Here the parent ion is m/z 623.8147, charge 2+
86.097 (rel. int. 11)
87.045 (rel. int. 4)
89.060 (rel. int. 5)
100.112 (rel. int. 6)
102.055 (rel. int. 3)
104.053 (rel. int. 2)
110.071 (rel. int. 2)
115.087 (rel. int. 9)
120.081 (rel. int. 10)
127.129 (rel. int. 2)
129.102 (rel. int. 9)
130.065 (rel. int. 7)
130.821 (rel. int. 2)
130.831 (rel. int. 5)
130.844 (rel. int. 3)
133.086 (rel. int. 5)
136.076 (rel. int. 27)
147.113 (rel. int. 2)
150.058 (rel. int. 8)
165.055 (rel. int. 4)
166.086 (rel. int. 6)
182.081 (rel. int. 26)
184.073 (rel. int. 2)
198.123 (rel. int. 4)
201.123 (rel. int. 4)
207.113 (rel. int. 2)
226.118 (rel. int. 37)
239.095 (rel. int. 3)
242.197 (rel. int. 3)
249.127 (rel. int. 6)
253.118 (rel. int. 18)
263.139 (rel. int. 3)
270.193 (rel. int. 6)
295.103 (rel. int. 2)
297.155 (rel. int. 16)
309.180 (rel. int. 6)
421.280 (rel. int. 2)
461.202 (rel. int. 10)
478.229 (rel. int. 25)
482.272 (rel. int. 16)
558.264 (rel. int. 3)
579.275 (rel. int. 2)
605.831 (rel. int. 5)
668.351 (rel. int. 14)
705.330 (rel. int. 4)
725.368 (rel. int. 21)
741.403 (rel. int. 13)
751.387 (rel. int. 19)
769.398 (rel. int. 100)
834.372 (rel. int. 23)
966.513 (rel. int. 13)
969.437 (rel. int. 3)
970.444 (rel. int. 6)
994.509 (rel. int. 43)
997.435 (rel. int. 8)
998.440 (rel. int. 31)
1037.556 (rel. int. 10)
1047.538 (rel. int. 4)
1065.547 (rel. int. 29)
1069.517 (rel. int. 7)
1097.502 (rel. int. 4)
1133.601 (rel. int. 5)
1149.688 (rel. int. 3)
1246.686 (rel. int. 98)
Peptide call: RIPDWTPQAY
Match probability: 0.99
Modifications: none
Chemical formula: C58H83N15O16
Monoisotopic mass: 1245.6142 Da
Error: +0.5 ppm
Share of listed intensity explained: 56%
Bonds covered: 6 of 9
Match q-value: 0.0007
From protein: N-sulphoglucosamine sulphohydrolase (SGSH, P51688)
Order not shown by the fragments: R1-I2, P3-D4, P7-Q8
Labelled peaks:
182.081  y1 +Y
253.118  y2 +A
478.229  y4 +PQ
579.275  y5 +T
270.193  b2 +RI
482.272  b4 +PD
668.351  b5 +W
769.398  b6 +T
994.509  b8 +PQ
1065.547  b9 +A
461.202  y4-NH3
751.387  b6-H2O
1047.538  b9-H2O
242.197  a2
741.403  a6
966.513  a8
1037.556  a9
198.123  internal-PQ-CO
226.118  internal-PQ
297.155  internal-PQA
86.097  immonium L/I
136.076  immonium Y

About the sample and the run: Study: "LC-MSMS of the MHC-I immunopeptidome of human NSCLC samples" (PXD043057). The sample material stems from Homo sapiens. Sample details: material: lung tumor tissue; clinical group: non-small cell lung carcinoma; extract: MHC class I immunoprecipitation (W6/32), eluted peptides. The peptides were measured without protease digestion. Tandem mass spectra were obtained on orbitrap.